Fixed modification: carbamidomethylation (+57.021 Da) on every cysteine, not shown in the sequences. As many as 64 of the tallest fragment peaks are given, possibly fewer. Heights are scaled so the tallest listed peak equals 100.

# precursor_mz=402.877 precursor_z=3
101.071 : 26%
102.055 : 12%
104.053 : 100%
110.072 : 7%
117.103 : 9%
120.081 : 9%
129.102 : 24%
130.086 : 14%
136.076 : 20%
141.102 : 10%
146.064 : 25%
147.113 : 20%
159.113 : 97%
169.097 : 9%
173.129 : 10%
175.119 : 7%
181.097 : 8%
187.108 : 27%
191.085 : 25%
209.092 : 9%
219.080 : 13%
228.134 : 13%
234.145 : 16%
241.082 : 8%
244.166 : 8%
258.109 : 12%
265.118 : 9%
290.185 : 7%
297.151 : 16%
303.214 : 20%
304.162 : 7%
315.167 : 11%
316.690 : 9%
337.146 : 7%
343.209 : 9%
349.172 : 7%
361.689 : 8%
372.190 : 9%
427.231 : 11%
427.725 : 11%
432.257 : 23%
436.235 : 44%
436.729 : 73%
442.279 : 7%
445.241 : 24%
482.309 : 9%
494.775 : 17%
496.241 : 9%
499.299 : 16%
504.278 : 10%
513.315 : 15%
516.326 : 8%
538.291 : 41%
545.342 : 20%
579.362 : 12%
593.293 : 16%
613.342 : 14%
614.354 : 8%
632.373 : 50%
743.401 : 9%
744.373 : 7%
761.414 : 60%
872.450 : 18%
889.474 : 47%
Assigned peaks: y1 (147.113); y2 (303.214); y3 (432.257); y4 (545.342); y5 (632.373); y5 2+ (316.690); y6 (761.414); y7 (889.474); y7 2+ (445.241); y8 2+ (494.775); y9 2+ (538.291); b2 (219.080); y1-H2O (129.102); y1-NH3 (130.086); y6-H2O (743.401); y7-NH3 (872.450); y7-H2O 2+ (436.235); y7-NH3 2+ (436.729); a2 (191.085); int. SV-CO (159.113); int. SV-H2O (169.097); int. SV (187.108); int. VQ (228.134); int. QE (258.109); int. SVQ (315.167); Q immonium (101.071); E immonium (102.055); M immonium (104.053)
Assignment: MSVQESLERK - very high, 99%
Modifications: none
Molecular formula: C49H87N15O18S
Taxon: Homo sapiens
Precursor neutral mass: 1205.609 Da

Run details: In terms of species, the sample is from Homo sapiens. Conditions of this sample: method: Q Exactive, LC-MS/MS. Fragmentation: HCD.